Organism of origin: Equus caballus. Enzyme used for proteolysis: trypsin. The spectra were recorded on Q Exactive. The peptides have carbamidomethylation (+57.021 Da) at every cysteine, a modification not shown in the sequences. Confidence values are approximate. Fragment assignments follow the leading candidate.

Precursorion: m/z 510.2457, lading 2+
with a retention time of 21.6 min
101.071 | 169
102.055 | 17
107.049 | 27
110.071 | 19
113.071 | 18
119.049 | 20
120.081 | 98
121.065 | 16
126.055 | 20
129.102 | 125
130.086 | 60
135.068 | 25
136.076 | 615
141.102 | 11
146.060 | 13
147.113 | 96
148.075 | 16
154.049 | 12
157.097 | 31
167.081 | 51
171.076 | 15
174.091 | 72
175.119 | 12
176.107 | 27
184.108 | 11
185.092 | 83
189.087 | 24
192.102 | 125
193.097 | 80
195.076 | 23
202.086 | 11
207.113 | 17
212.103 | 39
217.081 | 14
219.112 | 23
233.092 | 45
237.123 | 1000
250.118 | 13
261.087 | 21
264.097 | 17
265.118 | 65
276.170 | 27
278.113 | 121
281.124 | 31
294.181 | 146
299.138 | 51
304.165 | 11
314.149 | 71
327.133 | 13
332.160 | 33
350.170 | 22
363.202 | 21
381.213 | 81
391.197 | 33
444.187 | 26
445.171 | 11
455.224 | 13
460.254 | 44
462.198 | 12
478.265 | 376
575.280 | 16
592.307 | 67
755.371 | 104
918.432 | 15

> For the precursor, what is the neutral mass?
Taking the proton mass 1.00728 off the m/z and then multiplying by 2 gives 1018.477 Da.

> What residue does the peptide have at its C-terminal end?
Lysine, written K.

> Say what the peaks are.
147.113 [y1 +K]; 294.181 [y2 +F]; 381.213 [y3 +S]; 478.265 [y4 +P]; 592.307 [y5 +N]; 755.371 [y6 +Y]; 918.432 [y7 +Y]; 265.118 [b2 +TY]; 129.102 [y1-H2O]; 130.086 [y1-NH3]; 276.170 [y2-H2O]; 363.202 [y3-H2O]; 460.254 [y4-H2O]; 575.280 [y5-NH3]; 237.123 [a2]; 157.097 [int(PS-CO)]; 167.081 [int(PS-H2O)]; 184.108 [int(NP-CO)]; 185.092 [int(PS)]; 212.103 [int(NP)]; 250.118 [int(YN-CO)]; 278.113 [int(YN)]; 299.138 [int(YY-CO)]; 314.149 [int(PSF-H2O)]; 327.133 [int(YY)]; 332.160 [int(PSF)]; 462.198 [int(YNPS)]; 120.081 [imm(F)]; 136.076 [imm(Y)]

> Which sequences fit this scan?
* TYYNPSFK [0.99]